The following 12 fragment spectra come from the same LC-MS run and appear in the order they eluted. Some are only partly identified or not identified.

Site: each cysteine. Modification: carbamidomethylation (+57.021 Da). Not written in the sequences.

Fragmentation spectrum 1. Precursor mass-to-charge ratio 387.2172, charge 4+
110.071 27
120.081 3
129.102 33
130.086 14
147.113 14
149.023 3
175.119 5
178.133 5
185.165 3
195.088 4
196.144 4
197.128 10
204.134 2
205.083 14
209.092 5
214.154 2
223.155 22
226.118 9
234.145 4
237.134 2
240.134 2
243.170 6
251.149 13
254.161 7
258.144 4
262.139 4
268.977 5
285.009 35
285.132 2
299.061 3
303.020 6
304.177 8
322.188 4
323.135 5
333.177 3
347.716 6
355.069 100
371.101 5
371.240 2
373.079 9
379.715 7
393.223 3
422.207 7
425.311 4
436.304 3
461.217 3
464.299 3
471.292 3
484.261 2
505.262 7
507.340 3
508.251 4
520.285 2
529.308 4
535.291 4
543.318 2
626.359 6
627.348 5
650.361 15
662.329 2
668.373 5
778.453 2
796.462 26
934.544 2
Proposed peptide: HIAADNKPRPIADK 99%
Explained intensity: 36%
Cleavages seen: 9 of 13
Ions assigned: 110.07 imm. H | 129.10 y1-H2O | 130.09 y1-NH3 | 147.11 y1 | 223.16 a2 | 251.15 b2 | 262.14 y2 | 304.18 b3-H2O | 322.19 b3 | 333.18 y3 | 393.22 b4 | 464.30 internal PRPI | 508.25 b5 | 543.32 y5 | 650.36 internal PRPIAD | 778.45 y7-H2O | 796.46 y7

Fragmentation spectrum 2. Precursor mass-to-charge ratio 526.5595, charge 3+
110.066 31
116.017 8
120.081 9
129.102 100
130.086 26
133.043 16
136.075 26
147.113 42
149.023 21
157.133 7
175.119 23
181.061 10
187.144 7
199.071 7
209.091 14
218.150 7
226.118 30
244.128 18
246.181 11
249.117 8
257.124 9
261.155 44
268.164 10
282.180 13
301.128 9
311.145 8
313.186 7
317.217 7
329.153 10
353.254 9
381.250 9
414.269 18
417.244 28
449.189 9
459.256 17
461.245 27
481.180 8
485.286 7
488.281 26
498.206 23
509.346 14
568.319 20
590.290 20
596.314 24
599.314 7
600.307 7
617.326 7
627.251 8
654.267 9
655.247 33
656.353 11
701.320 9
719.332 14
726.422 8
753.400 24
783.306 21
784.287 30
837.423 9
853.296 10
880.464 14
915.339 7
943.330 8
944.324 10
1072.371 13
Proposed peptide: QNYHEECEAGVNK 90%
Explained intensity: 45%
Cleavages seen: 5 of 12
Ions assigned: 129.10 y1-H2O | 130.09 y1-NH3 | 133.04 imm. C(cam) | 136.08 imm. Y | 147.11 y1 | 244.13 y2-NH3 | 261.16 y2 | 417.24 y4 | 481.18 b7++ | 488.28 y5 | 599.31 y6-H2O | 617.33 y6 | 654.27 b5-H2O | 655.25 b5-NH3 | 783.31 b6-H2O | 784.29 b6-NH3 | 943.33 b7-H2O | 944.32 b7-NH3 | 1072.37 b8-H2O

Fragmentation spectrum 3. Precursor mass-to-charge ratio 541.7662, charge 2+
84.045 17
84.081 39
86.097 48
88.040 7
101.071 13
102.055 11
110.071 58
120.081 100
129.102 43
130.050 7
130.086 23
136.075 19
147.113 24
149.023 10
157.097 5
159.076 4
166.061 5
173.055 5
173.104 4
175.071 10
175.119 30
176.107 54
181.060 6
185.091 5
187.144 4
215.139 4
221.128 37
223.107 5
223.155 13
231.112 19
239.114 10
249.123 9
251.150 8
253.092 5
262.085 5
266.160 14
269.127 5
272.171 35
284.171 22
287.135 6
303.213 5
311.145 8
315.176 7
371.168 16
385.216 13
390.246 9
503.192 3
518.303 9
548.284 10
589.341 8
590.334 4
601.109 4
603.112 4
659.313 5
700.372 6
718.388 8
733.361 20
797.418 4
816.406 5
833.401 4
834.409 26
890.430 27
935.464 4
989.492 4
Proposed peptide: FTTGQYTHK 99%
Explained intensity: 56%
Cleavages seen: 7 of 8
Ions assigned: 84.05 imm. Q-NH3 | 84.08 imm. K-NH3 | 101.07 imm. Q | 110.07 imm. H | 120.08 imm. F | 129.10 y1-H2O | 130.09 y1-NH3 | 136.08 imm. Y | 147.11 y1 | 159.08 internal TG | 221.13 a2 | 231.11 b2-H2O | 239.11 internal TH | 249.12 b2 | 266.16 y2-H2O | 284.17 y2 | 287.14 internal TGQ | 385.22 y3 | 548.28 y4 | 659.31 y5-NH3 | 733.36 y6 | 816.41 y7-H2O | 834.41 y7 | 935.46 y8

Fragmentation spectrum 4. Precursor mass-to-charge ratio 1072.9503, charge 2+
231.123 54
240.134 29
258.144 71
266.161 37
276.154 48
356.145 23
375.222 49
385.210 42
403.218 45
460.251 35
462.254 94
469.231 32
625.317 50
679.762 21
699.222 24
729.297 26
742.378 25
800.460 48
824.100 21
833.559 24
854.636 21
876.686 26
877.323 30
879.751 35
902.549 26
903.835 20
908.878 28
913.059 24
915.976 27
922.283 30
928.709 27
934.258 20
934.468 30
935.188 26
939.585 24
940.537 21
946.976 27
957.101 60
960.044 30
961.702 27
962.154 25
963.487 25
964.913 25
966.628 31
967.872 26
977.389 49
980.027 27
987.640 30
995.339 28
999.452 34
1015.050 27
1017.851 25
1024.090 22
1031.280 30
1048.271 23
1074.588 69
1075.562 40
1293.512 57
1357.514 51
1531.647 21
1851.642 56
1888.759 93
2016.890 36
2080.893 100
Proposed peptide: KHHM[Oxidation]M[Oxidation]GETDEEYYSVEK 90%
Explained intensity: 25%
Cleavages seen: 7 of 16
Ions assigned: 258.14 y2-H2O | 266.16 b2 | 276.15 y2 | 375.22 y3 | 385.21 b3-H2O | 403.22 b3 | 462.25 y4 | 625.32 y5 | 877.32 b14-NH3++ | 1293.51 b11-CH4SO | 1357.51 b11

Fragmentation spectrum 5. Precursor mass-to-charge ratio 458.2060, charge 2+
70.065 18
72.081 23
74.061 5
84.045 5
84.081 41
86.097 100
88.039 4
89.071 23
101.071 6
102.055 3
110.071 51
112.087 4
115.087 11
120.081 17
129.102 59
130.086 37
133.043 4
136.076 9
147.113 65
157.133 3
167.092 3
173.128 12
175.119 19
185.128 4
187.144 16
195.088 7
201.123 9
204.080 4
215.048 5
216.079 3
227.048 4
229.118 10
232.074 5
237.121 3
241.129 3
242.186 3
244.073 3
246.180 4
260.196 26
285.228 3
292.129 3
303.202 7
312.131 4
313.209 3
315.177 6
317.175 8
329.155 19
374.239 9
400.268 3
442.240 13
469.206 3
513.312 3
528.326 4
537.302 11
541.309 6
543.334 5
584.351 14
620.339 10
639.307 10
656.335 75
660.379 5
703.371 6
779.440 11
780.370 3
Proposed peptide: ACM[Oxidation]YAGVK 99%
Explained intensity: 33%
Cleavages seen: 6 of 7
Ions assigned: 72.08 imm. V | 84.08 imm. K-NH3 | 129.10 y1-H2O | 130.09 y1-NH3 | 133.04 imm. C(cam) | 136.08 imm. Y | 147.11 y1 | 204.08 a2 | 232.07 b2 | 246.18 y2 | 303.20 y3 | 374.24 y4 | 537.30 y5 | 620.34 y6-CH4SO | 780.37 y7-CH4SO

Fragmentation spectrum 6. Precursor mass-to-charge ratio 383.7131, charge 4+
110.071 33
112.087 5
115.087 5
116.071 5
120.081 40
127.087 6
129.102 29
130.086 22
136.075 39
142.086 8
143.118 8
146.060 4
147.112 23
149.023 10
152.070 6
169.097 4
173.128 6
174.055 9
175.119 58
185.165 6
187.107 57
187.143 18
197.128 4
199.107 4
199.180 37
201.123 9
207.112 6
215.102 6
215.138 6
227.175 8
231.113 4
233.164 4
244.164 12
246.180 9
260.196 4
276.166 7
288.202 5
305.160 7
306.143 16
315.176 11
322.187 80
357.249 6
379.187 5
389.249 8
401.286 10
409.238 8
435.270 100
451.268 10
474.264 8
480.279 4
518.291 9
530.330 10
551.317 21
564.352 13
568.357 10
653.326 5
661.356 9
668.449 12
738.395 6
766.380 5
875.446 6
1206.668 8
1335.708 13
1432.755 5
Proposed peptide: VPENRPTAHELLR 99%
Explained intensity: 16%
Cleavages seen: 7 of 12
Ions assigned: 110.07 imm. H | 112.09 imm. R-NH3 | 175.12 y1 | 197.13 b2 | 288.20 y2 | 401.29 y3 | 530.33 y4 | 1206.67 y10 | 1335.71 y11 | 1432.76 y12

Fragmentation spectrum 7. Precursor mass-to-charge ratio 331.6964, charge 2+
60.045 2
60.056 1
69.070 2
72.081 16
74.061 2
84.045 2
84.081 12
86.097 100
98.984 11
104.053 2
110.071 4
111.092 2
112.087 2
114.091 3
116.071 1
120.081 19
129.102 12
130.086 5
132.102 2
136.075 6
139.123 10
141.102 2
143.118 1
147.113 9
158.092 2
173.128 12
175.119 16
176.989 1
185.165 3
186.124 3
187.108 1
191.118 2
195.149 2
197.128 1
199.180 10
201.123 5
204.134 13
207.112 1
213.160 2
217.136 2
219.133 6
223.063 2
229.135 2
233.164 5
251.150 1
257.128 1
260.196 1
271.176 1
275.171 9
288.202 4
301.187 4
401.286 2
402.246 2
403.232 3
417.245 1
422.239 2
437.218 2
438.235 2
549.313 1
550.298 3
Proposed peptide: LSLSGGK with an M+1 precursor 55%; else KSVSGGK 5%
Ions assigned (top candidate): 60.05 imm. S | 84.08 imm. K-NH3 | 86.10 imm. L/I | 129.10 y1-H2O | 130.09 y1-NH3 | 147.11 y1 | 173.13 a2 | 186.12 y2-H2O | 187.11 y2-NH3 | 201.12 b2 | 204.13 y2

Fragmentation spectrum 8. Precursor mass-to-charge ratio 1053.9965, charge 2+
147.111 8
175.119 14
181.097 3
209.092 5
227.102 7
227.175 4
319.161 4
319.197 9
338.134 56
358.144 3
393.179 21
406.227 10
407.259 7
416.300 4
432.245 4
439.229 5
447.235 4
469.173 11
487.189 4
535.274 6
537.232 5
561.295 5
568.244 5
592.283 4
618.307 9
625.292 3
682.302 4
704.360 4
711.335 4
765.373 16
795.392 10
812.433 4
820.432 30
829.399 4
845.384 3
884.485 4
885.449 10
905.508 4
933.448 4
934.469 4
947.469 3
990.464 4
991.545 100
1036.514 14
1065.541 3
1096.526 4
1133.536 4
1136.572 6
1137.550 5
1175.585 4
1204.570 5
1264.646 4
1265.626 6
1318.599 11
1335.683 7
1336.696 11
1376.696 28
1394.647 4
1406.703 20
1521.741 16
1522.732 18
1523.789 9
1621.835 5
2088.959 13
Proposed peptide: EPEMVDAAQANRPHEIDGK 99%
Explained intensity: 34%
Cleavages seen: 13 of 18
Ions assigned: 147.11 y1 | 209.09 b2-H2O | 227.10 b2 | 319.16 y3 | 338.13 b3-H2O | 358.14 internal PEM | 432.25 y4 | 469.17 b4-H2O | 487.19 b4 | 561.30 y5 | 568.24 b5-H2O | 795.39 y7 | 934.47 y8-NH3 | 1065.54 y9 | 1136.57 y10 | 1264.65 y11 | 1335.68 y12 | 1336.70 y12 M+1 | 1406.70 y13 | 1521.74 y14 | 1522.73 y14 M+1

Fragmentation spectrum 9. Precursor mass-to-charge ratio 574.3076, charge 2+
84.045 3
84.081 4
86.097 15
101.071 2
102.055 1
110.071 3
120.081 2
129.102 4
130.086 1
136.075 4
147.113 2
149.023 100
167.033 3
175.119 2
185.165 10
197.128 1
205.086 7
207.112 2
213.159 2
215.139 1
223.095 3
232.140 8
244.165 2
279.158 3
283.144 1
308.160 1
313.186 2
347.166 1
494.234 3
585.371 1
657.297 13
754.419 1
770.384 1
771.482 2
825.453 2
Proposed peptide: SPQSVTLLM[Oxidation]R 50%; else TYKPPRCPK with an M+1 precursor 5%
Ions assigned (top candidate): 84.05 imm. Q-NH3 | 86.10 imm. L/I | 101.07 imm. Q | 175.12 y1 | 585.37 y5-CH4SO

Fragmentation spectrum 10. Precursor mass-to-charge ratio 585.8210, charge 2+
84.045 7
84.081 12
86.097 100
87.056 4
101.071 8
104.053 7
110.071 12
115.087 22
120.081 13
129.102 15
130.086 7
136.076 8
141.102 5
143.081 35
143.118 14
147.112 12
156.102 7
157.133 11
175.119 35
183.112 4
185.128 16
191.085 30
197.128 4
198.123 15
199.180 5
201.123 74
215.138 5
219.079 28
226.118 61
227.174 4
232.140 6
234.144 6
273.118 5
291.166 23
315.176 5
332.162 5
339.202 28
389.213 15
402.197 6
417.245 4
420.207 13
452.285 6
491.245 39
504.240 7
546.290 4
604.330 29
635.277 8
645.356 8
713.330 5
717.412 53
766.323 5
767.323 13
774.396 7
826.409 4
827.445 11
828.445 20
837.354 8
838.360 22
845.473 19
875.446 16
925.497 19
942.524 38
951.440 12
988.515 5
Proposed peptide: DIPQLIAEGSK 99%
Explained intensity: 61%
Cleavages seen: 9 of 10
Ions assigned: 84.05 imm. E-H2O | 84.08 imm. K-NH3 | 86.10 imm. L/I | 101.07 imm. Q | 129.10 y1-H2O | 130.09 y1-NH3 | 147.11 y1 | 157.13 internal IA-CO | 185.13 internal IA | 198.12 internal PQ-CO | 199.18 internal LI-CO | 201.12 a2 | 226.12 internal PQ | 227.17 internal LI | 234.14 y2 | 291.17 y3 | 339.20 internal IPQ | 402.20 y4-H2O | 420.21 y4 | 452.29 internal IPQL | 491.25 y5 | 604.33 y6 | 717.41 y7 | 828.45 y8-NH3 | 845.47 y8 | 925.50 y9-NH3 | 942.52 y9
Probably mixed in: SMIAMMDVDR (2+), giving 175.12 y1 | 219.08 b2 | 332.16 b3 | 389.21 y3 | 504.24 y4 | 635.28 y5 | 766.32 y6 | 837.35 y7

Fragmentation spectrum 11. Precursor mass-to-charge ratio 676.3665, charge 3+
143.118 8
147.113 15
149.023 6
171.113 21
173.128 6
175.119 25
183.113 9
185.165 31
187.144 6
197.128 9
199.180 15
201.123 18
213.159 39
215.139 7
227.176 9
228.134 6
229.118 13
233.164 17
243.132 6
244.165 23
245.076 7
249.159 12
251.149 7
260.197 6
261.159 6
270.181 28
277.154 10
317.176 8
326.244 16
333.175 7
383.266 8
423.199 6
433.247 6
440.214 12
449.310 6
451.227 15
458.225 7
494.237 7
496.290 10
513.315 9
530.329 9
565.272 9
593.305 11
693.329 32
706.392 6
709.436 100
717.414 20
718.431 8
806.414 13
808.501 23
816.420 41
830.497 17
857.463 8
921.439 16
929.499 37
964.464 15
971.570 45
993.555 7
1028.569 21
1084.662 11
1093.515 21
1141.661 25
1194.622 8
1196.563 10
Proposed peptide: IDPSTHAAQLYLGASELLK 90%
Explained intensity: 12%
Cleavages seen: 8 of 18
Ions assigned: 147.11 y1 | 187.14 y3++ | 201.12 a2 | 229.12 b2 | 260.20 y2 | 717.41 y7 | 830.50 y8 | 921.44 b9 | 993.56 y9

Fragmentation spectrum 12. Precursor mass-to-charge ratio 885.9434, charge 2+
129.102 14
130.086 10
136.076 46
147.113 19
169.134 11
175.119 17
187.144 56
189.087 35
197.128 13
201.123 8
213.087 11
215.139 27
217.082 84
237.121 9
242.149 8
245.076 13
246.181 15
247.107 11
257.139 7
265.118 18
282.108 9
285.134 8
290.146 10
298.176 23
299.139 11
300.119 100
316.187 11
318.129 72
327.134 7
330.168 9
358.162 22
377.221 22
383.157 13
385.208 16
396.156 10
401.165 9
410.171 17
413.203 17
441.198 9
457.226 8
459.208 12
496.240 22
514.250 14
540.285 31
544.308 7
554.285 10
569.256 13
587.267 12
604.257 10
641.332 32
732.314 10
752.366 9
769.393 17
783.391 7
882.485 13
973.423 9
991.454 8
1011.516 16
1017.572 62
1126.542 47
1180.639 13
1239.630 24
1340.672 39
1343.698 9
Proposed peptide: SETITIDELQTYMVK 99%
Explained intensity: 71%
Cleavages seen: 12 of 14
Ions assigned: 129.10 y1-H2O | 130.09 y1-NH3 | 136.08 imm. Y | 147.11 y1 | 187.14 internal TI-CO | 189.09 a2 | 197.13 internal TI-H2O | 215.14 internal TI | 217.08 b2 | 237.12 internal TY-CO | 242.15 internal LQ | 245.08 internal DE | 246.18 y2 | 247.11 internal TY-H2O | 265.12 internal TY | 298.18 internal TIT-H2O | 300.12 b3-H2O | 316.19 internal TIT | 318.13 b3 | 330.17 internal TID | 358.16 internal IDE | 377.22 y3 | 396.16 internal TYM | 413.20 b4-H2O | 459.21 internal TIDE | 514.25 b5-H2O | 540.29 y4 | 641.33 y5 | 752.37 y6-NH3 | 769.39 y6 | 1011.52 y8 | 1126.54 y9 | 1239.63 y10 | 1340.67 y11

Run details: Organism: Schistosoma mansoni. The study maps the proteins of the esophagus and gut of adult Schistosoma mansoni to find vaccine candidates targeted by protective immunity. Dissected esophageal fragments and male heads were compared by shotgun proteomics with the posterior third of the male body, used as a reference proteome for relative quantification. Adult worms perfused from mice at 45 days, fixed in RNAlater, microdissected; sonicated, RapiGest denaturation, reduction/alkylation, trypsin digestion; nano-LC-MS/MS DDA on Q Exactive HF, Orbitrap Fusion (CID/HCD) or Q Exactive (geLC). Conditions of this sample: material: male posterior third (back end); time: adult, 45 days after mouse infection; sex: male. Protease for the digest: trypsin.